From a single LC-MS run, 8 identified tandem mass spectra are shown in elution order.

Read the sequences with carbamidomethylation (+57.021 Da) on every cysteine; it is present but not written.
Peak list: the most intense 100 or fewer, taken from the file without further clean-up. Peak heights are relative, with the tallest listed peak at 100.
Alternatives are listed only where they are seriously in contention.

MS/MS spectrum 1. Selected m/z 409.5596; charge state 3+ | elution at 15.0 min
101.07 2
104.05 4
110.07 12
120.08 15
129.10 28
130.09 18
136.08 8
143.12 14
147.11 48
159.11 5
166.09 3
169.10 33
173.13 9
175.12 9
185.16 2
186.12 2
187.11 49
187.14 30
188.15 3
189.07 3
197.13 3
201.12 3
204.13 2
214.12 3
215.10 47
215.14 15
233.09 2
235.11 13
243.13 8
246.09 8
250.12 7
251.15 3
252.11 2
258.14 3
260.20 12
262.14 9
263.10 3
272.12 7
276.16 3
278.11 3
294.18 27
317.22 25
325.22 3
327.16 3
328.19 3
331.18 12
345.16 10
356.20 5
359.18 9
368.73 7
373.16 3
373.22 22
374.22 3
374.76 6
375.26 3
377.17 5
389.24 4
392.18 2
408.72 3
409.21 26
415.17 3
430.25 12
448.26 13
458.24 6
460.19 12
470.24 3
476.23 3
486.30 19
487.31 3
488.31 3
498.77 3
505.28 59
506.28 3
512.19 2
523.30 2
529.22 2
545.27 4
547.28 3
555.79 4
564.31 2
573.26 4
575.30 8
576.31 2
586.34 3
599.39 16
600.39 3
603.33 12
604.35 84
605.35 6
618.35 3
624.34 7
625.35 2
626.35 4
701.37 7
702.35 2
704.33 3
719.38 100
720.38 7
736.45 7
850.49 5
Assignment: VNYNHLLPTR
Posterior probability: 90%
Close rivals: n/a
Interpreted peaks: H immonium (110.07), Y immonium (136.08), y1 (175.12), a2 (186.12), b2 (214.12), y3-NH3 (356.20), b3-H2O (359.18), y6++ (368.73), y3 (373.22), y3 isotope (374.22), y4 (486.30), y4 isotope (487.31), y8-NH3++ (498.77), y9-NH3++ (555.79), y9++ (564.31), y5 (599.39), y5 isotope (600.39), y6 (736.45), y7 (850.49)

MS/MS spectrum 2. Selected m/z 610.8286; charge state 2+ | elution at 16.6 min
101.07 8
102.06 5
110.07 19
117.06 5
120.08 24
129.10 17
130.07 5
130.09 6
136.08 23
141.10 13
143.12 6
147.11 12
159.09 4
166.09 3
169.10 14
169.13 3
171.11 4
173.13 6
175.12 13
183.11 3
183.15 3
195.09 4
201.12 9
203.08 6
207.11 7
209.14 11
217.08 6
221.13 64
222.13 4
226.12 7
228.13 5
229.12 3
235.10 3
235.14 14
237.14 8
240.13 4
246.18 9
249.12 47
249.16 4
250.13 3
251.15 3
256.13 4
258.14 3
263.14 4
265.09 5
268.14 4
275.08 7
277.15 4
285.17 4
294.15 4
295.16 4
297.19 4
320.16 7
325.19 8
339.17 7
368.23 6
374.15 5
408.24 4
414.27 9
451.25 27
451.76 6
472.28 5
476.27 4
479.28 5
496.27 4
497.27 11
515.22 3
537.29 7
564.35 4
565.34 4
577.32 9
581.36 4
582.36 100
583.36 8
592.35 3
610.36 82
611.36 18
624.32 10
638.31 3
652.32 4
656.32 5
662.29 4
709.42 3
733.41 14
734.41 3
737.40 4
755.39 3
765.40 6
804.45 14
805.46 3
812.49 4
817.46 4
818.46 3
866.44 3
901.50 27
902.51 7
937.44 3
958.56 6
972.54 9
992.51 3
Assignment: TFAPAGVTTEVK
Posterior probability: 99%
Close rivals: n/a
Interpreted peaks: E immonium (102.06), F immonium (120.08), y1-H2O (129.10), y1-NH3 (130.09), y1 (147.11), a2 (221.13), a2 isotope (222.13), int PAG (226.12), int AGV (228.13), int APA (240.13), y2 (246.18), b2 (249.12), b2 isotope (250.13), int GVT (258.14), b3 (320.16), int PAGV (325.19), y9++ (451.25), y9++ isotope (451.76), y4 (476.27), y5 (577.32), y7 (733.41), y7 isotope (734.41), y8 (804.45), y8 isotope (805.46), y9 (901.50), y9 isotope (902.51), y10 (972.54)

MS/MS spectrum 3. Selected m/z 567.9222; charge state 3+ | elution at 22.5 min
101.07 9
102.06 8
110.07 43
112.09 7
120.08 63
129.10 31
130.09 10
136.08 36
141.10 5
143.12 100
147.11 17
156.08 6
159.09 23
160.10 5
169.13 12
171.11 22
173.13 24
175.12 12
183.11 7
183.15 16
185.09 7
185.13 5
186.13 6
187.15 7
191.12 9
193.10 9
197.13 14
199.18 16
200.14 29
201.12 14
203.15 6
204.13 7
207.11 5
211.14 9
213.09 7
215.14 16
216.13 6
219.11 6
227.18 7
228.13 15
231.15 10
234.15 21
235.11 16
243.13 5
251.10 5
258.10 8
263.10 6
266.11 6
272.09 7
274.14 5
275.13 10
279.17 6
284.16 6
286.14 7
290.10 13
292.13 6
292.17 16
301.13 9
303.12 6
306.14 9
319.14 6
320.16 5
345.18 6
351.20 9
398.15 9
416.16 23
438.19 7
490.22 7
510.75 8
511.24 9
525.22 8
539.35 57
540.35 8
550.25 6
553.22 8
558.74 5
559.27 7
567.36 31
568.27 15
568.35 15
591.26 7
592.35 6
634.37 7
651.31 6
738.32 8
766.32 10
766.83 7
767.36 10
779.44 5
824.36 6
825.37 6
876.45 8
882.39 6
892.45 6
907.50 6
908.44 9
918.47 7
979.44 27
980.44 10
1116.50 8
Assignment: GLDYHHPDFEQESK
Posterior probability: 99%
Close rivals: n/a
Interpreted peaks: Q immonium (101.07), E immonium (102.06), H immonium (110.07), F immonium (120.08), y1-H2O (129.10), y1-NH3 (130.09), Y immonium (136.08), a2 (143.12), y1 (147.11), b2 (171.11), y2-H2O (216.13), y2 (234.15), b3 (286.14), y3-H2O (345.18), int DYH (416.16), int YHH (438.19), y8++ (490.22), int DYHH (553.22), y9++ (558.74), y12++ (766.32), y12++ isotope (766.83), y6 (767.36), y7 (882.39), y8 (979.44), y8 isotope (980.44), y9 (1116.50)

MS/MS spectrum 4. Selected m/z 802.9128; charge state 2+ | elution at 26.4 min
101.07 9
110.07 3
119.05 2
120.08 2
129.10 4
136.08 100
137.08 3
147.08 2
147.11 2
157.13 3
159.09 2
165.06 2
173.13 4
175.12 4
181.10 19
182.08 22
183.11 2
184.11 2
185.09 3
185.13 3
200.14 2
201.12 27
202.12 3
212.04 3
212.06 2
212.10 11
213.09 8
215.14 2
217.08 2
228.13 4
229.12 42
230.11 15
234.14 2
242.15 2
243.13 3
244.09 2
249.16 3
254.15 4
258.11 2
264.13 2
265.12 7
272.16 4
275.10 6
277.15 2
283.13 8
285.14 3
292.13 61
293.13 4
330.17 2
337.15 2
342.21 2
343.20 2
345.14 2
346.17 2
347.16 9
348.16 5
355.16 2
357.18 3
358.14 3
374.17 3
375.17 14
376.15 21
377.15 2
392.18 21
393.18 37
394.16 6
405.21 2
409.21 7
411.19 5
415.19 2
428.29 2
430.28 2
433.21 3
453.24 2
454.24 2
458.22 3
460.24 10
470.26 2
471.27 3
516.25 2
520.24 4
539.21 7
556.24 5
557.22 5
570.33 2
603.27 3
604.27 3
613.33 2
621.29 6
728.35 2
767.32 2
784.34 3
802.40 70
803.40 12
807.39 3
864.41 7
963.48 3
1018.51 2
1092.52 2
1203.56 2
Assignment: ALSIQEVGPSYPSEK
Posterior probability: 85%
Close rivals: another sequence or form, probability 15%
Interpreted peaks: Q immonium (101.07), y1-H2O (129.10), Y immonium (136.08), Y immonium isotope (137.08), y1 (147.11), a2 (157.13), b2 (185.13), b3-H2O (254.15), b3 (272.16), int PSY (348.16), int SIQE (458.22), y4 (460.24), int IQEV (470.26), y7 (807.39), y8 (864.41), y9 (963.48), y10 (1092.52), y11-NH3 (1203.56)

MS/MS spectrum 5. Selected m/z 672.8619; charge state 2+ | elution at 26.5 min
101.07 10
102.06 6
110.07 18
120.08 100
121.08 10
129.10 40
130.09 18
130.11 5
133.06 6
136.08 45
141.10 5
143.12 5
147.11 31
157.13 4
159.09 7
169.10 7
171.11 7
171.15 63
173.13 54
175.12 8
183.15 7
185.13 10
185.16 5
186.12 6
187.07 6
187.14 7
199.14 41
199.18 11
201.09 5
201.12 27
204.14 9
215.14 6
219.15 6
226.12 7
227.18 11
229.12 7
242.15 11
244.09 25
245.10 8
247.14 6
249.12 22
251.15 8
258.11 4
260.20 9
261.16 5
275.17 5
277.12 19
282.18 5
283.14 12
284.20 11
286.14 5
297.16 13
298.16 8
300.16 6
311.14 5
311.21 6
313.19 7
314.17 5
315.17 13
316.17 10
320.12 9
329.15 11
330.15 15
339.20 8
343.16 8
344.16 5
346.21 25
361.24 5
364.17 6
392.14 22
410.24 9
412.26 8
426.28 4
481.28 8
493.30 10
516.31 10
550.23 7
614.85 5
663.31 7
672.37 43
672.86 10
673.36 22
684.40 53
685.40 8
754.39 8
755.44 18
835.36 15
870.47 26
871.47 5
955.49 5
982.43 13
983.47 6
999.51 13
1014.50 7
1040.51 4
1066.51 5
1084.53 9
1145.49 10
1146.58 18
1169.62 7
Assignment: VVFEDAPAGIAAGK
Posterior probability: 99%
Close rivals: n/a
Interpreted peaks: E immonium (102.06), F immonium (120.08), F immonium isotope (121.08), y1-H2O (129.10), y1-NH3 (130.09), y1-H2O isotope (130.11), y1 (147.11), a2 (171.15), y2-H2O (186.12), b2 (199.14), y2 (204.14), int PAG (226.12), int AGI (242.15), y3 (275.17), int APAG (297.16), int AGIA (313.19), int PAGI (339.20), b3 (346.21), int FED (392.14), int PAGIA (410.24), int PAGIAA (481.28), y6 (516.31), precursor++ (672.86), y8 (684.40), y8 isotope (685.40), y9 (755.44), y10 (870.47), b10 (999.51), y12 (1146.58)

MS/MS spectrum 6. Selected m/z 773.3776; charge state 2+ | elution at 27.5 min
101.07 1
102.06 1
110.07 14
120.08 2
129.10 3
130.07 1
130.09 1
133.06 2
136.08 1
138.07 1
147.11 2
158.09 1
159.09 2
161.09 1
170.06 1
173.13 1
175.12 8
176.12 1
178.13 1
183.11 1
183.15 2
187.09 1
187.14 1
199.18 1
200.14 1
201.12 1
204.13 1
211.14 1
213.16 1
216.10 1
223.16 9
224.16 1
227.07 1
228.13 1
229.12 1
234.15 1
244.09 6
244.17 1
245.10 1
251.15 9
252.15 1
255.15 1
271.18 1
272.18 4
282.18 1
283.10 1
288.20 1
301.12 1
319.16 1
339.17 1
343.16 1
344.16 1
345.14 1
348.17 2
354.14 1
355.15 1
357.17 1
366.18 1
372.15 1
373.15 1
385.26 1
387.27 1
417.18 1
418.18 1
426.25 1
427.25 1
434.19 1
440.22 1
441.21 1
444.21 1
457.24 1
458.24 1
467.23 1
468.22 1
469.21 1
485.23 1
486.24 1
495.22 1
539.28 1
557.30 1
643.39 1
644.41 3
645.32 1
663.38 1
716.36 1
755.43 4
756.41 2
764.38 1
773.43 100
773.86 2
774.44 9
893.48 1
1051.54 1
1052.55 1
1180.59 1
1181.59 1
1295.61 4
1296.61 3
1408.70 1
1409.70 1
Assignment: HLDESATEFEVLR
Posterior probability: 99%
Close rivals: n/a
Interpreted peaks: E immonium (102.06), H immonium (110.07), F immonium (120.08), y1-NH3 (158.09), y1 (175.12), y1 isotope (176.12), int LD-CO (201.12), int VL (213.16), a2 (223.16), a2 isotope (224.16), int LD (229.12), b2 (251.15), b2 isotope (252.15), y2-NH3 (271.18), y2 (288.20), b3-H2O (348.17), b3 (366.18), y3 (387.27), a4 (467.23), b4 (495.22), y5 (663.38), precursor-H2O++ (764.38), y7 (893.48), y9 (1051.54), y9 isotope (1052.55), y10 (1180.59), y10 isotope (1181.59), y11 (1295.61), y11 isotope (1296.61), y12 (1408.70), y12 isotope (1409.70)

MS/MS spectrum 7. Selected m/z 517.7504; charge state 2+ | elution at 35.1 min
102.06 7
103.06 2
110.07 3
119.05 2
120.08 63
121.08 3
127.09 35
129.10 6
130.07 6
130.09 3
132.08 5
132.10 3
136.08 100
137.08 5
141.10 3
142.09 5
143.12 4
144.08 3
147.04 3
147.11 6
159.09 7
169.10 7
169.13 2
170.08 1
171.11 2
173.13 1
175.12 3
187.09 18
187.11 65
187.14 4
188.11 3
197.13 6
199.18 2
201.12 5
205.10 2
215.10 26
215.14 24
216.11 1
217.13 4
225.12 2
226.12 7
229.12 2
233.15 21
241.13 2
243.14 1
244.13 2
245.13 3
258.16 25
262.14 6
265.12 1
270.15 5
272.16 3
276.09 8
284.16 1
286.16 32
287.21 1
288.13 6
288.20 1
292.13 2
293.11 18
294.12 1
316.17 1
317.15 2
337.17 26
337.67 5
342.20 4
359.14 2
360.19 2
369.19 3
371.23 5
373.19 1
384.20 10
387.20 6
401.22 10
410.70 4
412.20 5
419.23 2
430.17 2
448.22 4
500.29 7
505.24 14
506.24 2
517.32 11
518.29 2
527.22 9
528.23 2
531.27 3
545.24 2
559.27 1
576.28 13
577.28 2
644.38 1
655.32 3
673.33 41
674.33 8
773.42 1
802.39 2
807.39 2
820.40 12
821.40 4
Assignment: DVFPAGWDK
Posterior probability: 99%
Close rivals: n/a
Interpreted peaks: F immonium (120.08), F immonium isotope (121.08), y1-H2O (129.10), y1-NH3 (130.09), y1 (147.11), W immonium (159.09), a2 (187.11), a2 isotope (188.11), b2 (215.10), b2 isotope (216.11), int PAG (226.12), y2-H2O (244.13), y2 (262.14), int FPA (316.17), y6++ (337.17), y6++ isotope (337.67), int GWD (359.14), int FPAG (373.19), y7++ (410.70), int PAGW (412.20), int AGWD (430.17), y3 (448.22), y4 (505.24), y4 isotope (506.24), int PAGWD (527.22), int PAGWD isotope (528.23), y5 (576.28), y5 isotope (577.28), y6-H2O (655.32), y6 (673.33), y6 isotope (674.33), y7-H2O (802.39), y7 (820.40), y7 isotope (821.40)

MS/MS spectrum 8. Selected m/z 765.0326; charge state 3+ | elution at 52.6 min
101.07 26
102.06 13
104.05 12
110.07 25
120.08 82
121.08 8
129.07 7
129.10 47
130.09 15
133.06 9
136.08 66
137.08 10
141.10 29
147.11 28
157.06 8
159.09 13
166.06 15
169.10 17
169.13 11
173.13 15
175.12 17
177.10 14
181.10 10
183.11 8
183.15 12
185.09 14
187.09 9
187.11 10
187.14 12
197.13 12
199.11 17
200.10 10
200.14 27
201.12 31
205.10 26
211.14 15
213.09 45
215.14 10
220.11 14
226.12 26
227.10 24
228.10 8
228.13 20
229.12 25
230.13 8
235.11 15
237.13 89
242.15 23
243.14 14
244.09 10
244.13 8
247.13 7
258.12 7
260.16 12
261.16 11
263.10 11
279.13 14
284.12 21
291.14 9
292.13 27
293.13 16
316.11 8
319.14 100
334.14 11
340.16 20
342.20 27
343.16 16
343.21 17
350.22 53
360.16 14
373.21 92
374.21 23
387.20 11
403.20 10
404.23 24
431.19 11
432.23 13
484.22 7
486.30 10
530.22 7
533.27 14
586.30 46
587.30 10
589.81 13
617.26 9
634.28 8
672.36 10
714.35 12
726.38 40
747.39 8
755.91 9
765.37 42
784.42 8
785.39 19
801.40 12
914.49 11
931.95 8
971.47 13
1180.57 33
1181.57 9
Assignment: APDFADEEYVNKLEGEIPEK
Posterior probability: 99%
Close rivals: n/a
Interpreted peaks: E immonium (102.06), F immonium (120.08), F immonium isotope (121.08), y1-H2O (129.10), y1-NH3 (130.09), Y immonium (136.08), Y immonium isotope (137.08), a2 (141.10), y1 (147.11), b2 (169.10), y3++ (187.11), b3 (284.12), int ADE (316.11), int PDF (360.16), y3 (373.21), y3 isotope (374.21), b4 (431.19), b5-H2O (484.22), y4 (486.30), b6 (617.26), y6 (672.36), y7 (801.40), y8 (914.49), y16++ (931.95)

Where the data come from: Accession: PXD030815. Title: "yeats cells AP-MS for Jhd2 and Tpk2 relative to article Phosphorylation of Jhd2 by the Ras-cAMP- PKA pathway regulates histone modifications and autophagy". Derived from Saccharomyces cerevisiae. Yeast grown in YPD to OD600 1.0; bead-beater lysis; anti-FLAG or IgG bead pull-down of tagged bait; on-bead reduction, alkylation, trypsin digestion; C18 desalting; nanoLC (PepMap C18, 70 min gradient) on Q Exactive HF, DDA; Proteome Discoverer search with phosphosites. Sample conditions: material: affinity-purified protein complexes from cell lysate; medium: YPD rich medium; time: grown to OD600 1.0; extract: anti-FLAG or IgG bead affinity purification, on-bead trypsin digest. Cleaved with trypsin. MS instrument: Q Exactive HF | fragmentation: HCD.